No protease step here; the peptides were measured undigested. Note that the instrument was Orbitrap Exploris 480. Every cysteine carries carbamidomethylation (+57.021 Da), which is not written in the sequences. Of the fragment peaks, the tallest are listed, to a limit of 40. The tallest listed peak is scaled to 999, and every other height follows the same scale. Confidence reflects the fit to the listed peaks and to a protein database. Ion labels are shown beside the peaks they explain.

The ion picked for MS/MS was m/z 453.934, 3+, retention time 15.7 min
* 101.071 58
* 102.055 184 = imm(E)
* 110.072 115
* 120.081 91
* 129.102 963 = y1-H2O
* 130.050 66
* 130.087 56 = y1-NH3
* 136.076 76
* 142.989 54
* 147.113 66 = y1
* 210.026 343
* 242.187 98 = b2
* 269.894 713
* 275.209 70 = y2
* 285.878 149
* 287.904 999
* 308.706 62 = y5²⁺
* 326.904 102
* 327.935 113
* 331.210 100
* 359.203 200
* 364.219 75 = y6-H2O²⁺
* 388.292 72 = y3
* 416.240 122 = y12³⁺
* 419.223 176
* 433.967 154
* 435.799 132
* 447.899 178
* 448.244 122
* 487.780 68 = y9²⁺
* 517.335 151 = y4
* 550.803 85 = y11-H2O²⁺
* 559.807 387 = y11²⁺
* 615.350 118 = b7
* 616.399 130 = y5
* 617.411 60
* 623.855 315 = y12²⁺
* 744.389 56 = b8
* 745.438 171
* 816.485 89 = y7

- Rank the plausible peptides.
  IKGSGTAEVELKK (very strong, 99%)